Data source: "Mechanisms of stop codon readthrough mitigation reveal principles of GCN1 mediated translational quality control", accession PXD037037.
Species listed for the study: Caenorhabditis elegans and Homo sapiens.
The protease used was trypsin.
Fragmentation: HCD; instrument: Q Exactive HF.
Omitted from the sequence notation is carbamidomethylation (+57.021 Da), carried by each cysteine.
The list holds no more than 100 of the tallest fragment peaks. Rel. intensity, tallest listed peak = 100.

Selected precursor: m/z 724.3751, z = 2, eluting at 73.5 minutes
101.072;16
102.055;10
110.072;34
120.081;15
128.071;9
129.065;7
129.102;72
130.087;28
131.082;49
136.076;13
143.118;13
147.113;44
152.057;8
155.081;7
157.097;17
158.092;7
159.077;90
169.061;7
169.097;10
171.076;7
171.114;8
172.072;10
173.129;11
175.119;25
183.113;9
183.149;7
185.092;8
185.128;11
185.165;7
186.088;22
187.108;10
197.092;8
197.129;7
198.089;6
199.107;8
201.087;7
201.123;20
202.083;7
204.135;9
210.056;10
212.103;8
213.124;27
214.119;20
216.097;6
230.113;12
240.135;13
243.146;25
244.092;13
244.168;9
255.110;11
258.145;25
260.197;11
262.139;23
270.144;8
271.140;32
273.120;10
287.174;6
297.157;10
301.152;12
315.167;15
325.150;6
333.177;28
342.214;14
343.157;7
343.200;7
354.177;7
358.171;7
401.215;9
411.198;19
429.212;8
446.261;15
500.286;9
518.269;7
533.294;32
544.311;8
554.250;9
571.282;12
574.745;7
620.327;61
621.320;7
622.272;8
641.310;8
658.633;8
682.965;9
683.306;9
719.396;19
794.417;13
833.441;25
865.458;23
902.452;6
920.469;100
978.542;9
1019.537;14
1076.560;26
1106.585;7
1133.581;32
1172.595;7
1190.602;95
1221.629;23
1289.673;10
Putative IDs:
1. SAVGGGVSNVSSLADK - confident, 99%
Modifications: none; Calculated mass: 1446.7314 Da; Precursor error: +2.9 ppm; Backbone bonds with an ion: 14 of 15; Protein match: Cytochrome b-c1 complex subunit 1, mitochondrial (ucr-1, P98080); Position in protein: 222-237; Species: Caenorhabditis elegans
Marked peaks:
| m/z | ion |
|---|---|
| 147.113 | y1+ |
| 262.139 | y2+ |
| 333.177 | y3+ |
| 446.261 | y4+ |
| 533.294 | y5+ |
| 620.327 | y6+ |
| 719.396 | y7+ |
| 833.441 | y8+ |
| 920.469 | y9+ |
| 1019.537 | y10+ |
| 1076.560 | y11+ |
| 1133.581 | y12+ |
| 1190.602 | y13+ |
| 1289.673 | y14+ |
| 159.077 | b2+ |
| 258.145 | b3+ |
| 315.167 | b4+ |
| 429.212 | b6+ |
| 129.102 | y1-H2O+ |
| 130.087 | y1-NH3+ |
| 902.452 | y9-H2O+ |
| 1172.595 | y13-H2O+ |
| 240.135 | b3-H2O+ |
| 297.157 | b4-H2O+ |
| 354.177 | b5-H2O+ |
| 411.198 | b6-H2O+ |
| 131.082 | a2+ |
| 401.215 | a6+ |
| 143.118 | int(AV-CO) |
| 157.097 | int(VG) |
| 169.097 | int(VS-H2O) |
| 171.114 | int(AV) |
| 172.072 | int(GGG) |
| 173.129 | int(SL-CO) |
| 183.113 | int(SL-H2O) |
| 185.128 | int(LA) |
| 187.108 | int(VS) |
| 201.123 | int(SL) |
| 202.083 | int(SN) |
| 214.119 | int(NV) |
| 271.140 | int(VGGG) |
| 301.152 | int(VSN) |
| 358.171 | int(GVSN) |